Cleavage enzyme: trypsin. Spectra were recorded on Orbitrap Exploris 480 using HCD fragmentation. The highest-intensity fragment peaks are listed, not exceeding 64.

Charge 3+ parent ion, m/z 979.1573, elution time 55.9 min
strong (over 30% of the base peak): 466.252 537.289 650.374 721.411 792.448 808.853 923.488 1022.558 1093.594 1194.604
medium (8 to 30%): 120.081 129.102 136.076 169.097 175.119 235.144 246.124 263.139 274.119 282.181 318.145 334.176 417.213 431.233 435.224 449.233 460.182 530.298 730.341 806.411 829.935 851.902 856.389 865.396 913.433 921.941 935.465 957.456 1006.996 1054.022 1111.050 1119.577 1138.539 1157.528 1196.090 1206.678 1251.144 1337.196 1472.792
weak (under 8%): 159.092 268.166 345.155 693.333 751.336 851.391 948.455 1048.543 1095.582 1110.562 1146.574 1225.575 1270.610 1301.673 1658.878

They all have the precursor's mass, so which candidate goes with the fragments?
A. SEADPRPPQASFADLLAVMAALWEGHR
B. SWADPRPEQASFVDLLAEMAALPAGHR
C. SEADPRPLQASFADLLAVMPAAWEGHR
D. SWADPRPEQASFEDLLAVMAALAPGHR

Answer: D, SWADPRPEQASFEDLLAVMAALAPGHR. The counts of b and y ions that match are 1 for A, 12 for B, 2 for C and 20 for D.

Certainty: high
Labelled peaks:
120.081,immonium F
159.092,immonium W
169.097,internal-AP
175.119,y1
246.124,a2
274.119,b2
282.181,internal-LAP
345.155,b3
460.182,b4
466.252,y4
537.289,y5
650.374,y6
721.411,y7
751.336,b13 2+
792.448,y8
808.853,b14 2+
856.389,b15-H2O 2+
865.396,b15 2+
921.941,b16 2+
923.488,y9
948.455,b17-H2O 2+
957.456,b17 2+
1006.996,b18 2+
1022.558,y10
1093.594,y11
1138.539,b10
1206.678,y12
Apparently also in the isolation window: VYATLPAIFGEDWPQKALELFDAGGAR, charge 3, m/z 979.17; its peaks: b2 263.139, b3 334.176, y5 431.233, b4 435.224, y7 693.333, y8 806.411, y9 935.465, y10 1048.543, y11 1119.577, y14 1472.792